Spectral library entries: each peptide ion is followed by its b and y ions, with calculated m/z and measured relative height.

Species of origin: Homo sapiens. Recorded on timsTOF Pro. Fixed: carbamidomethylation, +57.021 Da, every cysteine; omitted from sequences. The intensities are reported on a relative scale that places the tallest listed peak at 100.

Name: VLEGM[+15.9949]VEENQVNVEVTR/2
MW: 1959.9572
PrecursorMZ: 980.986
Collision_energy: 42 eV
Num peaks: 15
399.224 80 b4+
504.278 60 y4+
546.259 66 b5+
645.328 100 b6+
717.389 81 y6+
774.370 82 b7+
816.457 88 y7+
903.413 83 b8+
1017.456 37 b9+
1058.559 49 y9+
1145.514 93 b10+
1187.601 43 y10+
1244.583 75 b11+
1316.644 23 y11+
1562.748 69 y13+

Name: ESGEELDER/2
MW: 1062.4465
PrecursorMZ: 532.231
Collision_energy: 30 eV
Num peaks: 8
304.162 100 y2+
419.188 68 y3+
532.273 81 y4+
645.273 48 b6+
661.315 80 y5+
790.358 39 y6+
847.379 35 y7+
934.411 49 y8+

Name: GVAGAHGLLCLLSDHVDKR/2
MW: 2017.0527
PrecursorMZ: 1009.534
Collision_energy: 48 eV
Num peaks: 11
303.214 100 y2+
493.252 38 b6+
550.273 43 b7+
654.368 61 y5+
663.357 70 b8+
776.441 47 b9+
856.427 25 y7+
936.472 17 b10+
1049.556 27 b11+
1364.699 31 b14+
1525.816 43 y13+

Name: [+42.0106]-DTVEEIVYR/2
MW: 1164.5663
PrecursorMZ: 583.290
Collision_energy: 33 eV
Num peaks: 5
437.251 33 y3+
550.335 100 y4+
616.246 54 b5+
679.377 59 y5+
808.420 33 y6+

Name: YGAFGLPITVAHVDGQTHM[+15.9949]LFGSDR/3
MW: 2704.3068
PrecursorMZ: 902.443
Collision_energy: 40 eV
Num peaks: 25
221.092 63 b2+
292.129 17 b3+
434.199 28 y4+
439.198 15 b4+
496.219 41 b5+
581.268 31 y5+
609.303 18 b6+
632.791 22 y11++
694.352 22 y6+
808.368 27 y14++
813.917 32 b16++
819.440 17 b8+
841.387 41 y7+
843.886 26 y15++
893.420 24 y16++
978.446 25 y8+
1006.488 37 b19++
1019.556 17 b10+
1049.013 100 y19++
1079.494 13 y9+
1134.066 16 y21++
1207.600 24 y22++
1208.591 34 b23++
1243.118 11 y23++
1478.669 8 y13+

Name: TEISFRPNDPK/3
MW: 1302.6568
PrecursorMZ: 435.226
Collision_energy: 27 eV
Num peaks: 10
231.098 29 b2+
244.166 100 y2+
359.193 40 y3+
726.389 25 y6+
831.436 35 b7+
873.458 19 y7+
945.479 28 b8+
960.490 15 y8+
1060.506 19 b9+
1073.574 24 y9+

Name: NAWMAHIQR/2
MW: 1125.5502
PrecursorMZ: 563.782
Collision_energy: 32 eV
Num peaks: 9
303.178 40 y2+
372.167 42 b3+
416.262 53 y3+
553.320 66 y4+
624.358 100 y5+
755.398 49 y6+
941.477 64 y7+
952.446 21 b8+
1012.515 57 y8+

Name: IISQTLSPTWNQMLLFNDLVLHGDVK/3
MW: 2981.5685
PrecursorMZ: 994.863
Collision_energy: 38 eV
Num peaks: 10
227.175 100 b2+
314.207 51 b3+
543.314 35 b5+
555.289 79 y5+
656.398 62 b6+
880.525 69 y8+
995.552 57 y9+
1021.530 66 y17++
1109.595 40 y10+
1164.096 72 y20++

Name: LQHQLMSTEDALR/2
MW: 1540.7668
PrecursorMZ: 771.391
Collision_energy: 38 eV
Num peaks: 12
359.240 68 y3+
379.209 65 b3+
507.267 78 b4+
603.310 81 y5+
620.352 36 b5+
704.357 80 y6+
751.392 64 b6+
791.389 78 y7+
922.430 100 y8+
1035.514 51 y9+
1163.573 48 y10+
1183.541 43 b10+

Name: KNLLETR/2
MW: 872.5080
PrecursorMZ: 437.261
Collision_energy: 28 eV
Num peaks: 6
276.167 90 y2+
405.209 68 y3+
518.293 100 y4+
598.356 40 b5+
631.377 58 y5+
745.420 49 y6+

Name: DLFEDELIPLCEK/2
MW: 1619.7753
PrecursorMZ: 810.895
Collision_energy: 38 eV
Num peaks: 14
376.187 45 b3+
436.186 34 y3+
505.229 44 b4+
549.270 28 y4+
620.256 43 b5+
646.323 100 y5+
749.299 50 b6+
759.407 42 y6+
862.383 39 b7+
872.491 51 y7+
975.467 33 b8+
1001.534 42 y8+
1116.561 33 y9+
1245.603 34 y10+

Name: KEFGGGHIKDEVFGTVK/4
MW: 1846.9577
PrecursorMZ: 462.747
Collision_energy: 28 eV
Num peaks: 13
246.181 96 y2+
347.229 77 y3+
404.250 98 y4+
405.213 82 b3+
519.256 64 b5+
535.275 100 b10++
551.319 67 y5+
576.278 68 b6+
649.330 62 b12++
650.387 56 y6+
713.337 9 b7+
826.421 41 b8+
954.516 38 b9+

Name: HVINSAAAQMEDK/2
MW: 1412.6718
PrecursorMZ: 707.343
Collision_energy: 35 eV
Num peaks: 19
237.135 100 b2+
350.219 41 b3+
391.182 52 y3+
464.262 49 b4+
522.223 34 y4+
551.294 33 b5+
622.331 19 b6+
650.281 42 y5+
693.368 50 b7+
721.319 42 y6+
764.405 23 b8+
792.356 49 y7+
863.393 30 y8+
892.464 23 b9+
950.425 50 y9+
1064.468 36 y10+
1177.552 28 y11+
1267.574 21 b12+
1276.620 33 y12+